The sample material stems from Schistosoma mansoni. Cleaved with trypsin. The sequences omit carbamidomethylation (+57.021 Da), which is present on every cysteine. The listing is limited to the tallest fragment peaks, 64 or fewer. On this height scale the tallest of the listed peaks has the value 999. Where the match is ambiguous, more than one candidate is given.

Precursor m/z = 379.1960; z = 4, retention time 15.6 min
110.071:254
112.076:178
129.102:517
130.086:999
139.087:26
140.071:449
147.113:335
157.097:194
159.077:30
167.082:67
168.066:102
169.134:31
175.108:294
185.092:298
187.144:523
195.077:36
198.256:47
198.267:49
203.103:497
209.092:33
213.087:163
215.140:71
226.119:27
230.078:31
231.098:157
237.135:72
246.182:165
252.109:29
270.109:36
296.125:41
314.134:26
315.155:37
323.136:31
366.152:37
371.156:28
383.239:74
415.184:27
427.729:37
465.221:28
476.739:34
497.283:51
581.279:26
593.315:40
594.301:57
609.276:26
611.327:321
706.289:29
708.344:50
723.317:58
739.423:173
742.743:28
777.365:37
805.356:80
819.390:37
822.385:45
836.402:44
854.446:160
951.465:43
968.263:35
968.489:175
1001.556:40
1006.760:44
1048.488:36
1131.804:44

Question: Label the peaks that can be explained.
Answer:
147.113  y1 +K
246.182  y2 +V
383.239  y3 +H
497.283  y4 +N
611.327  y5 +N
739.423  y6 +K
854.446  y7 +D
427.729  y7 2+
968.489  y8 +N
203.103  b2 +TT
129.102  y1-H2O
130.086  y1-NH3
594.301  y5-NH3
951.465  y8-NH3
185.092  b2-H2O
314.134  b3-H2O
415.184  b4-H2O
175.108  a2
187.144  internal-TL-CO
213.087  internal-TE-H2O
215.140  internal-TL
230.078  internal-ND
231.098  internal-TE
237.135  internal-HV
252.109  internal-NH
366.152  internal-NNH
465.221  internal-NNHV
110.071  Imm-H

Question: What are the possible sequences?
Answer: TTETLNDKNNHVK (firm)

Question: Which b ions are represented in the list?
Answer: b2.

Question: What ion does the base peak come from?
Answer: The m/z 130.086 peak is y1-NH3, meaning the last residue (K), charge 1+ after loss of ammonia.